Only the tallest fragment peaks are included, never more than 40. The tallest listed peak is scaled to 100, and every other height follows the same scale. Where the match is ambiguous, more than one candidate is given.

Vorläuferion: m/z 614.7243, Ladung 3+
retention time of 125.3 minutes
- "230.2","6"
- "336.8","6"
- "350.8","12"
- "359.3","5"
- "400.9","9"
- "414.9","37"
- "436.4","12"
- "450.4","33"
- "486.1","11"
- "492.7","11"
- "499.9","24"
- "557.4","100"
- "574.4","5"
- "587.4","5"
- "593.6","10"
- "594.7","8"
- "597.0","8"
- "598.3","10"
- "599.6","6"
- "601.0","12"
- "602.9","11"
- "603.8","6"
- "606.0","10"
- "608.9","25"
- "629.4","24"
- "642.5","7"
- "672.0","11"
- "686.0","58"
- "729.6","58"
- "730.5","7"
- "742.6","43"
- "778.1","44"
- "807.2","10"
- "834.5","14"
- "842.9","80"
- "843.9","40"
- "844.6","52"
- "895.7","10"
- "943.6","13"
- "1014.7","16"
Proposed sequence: [TMT6plex]-K[TMT6plex]LQAVDSGLIALR
Posterior probability: 99%
Molecular formula: C77[13C]8H150N20[15N]2O22
Monoisotopic mass: 1841.1504 Da
Error: +0.4 ppm
Bonds covered: 12 of 12
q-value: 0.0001
From protein: Structural maintenance of chromosomes protein 5 (SMC5, Q8IY18)
Protein positions: 665-677
Measured neutral mass: 1841.151 Da
Ion assignments: b6²⁺ at 557.4; y7 at 729.6; b9²⁺ at 686.0; y8 at 844.6; b11²⁺ at 778.1; b10²⁺ at 742.6; b3²⁺ at 414.9; b4²⁺ at 450.4; p-H2O³⁺ at 608.9; b5²⁺ at 499.9; b8²⁺ at 629.4; y10 at 1014.7; b12²⁺ at 834.5; y9 at 943.6; b7²⁺ at 601.0; b2²⁺ at 350.8; y7 iso1 at 730.5; y6 at 642.5; b1 at 587.4; y3 at 359.3

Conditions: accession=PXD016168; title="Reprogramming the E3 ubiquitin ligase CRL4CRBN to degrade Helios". Sample origin: Homo sapiens. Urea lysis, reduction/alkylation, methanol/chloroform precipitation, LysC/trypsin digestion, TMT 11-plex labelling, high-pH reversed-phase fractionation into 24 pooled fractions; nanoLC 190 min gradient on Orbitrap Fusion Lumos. The sample: run type: fraction series; strain: Jurkat; material: cells; health: T-cell acute lymphoblastic leukemia cell line; time: 4 hours; tmt channels: vehicle (DMSO) x3, ALV1 1 µM, ALV2 1 µM; fraction: 17. The protease used was trypsin. The instrument was Orbitrap Fusion Lumos, and the fragmentation method was CID. Fragment m/z values are accurate only to about 0.5.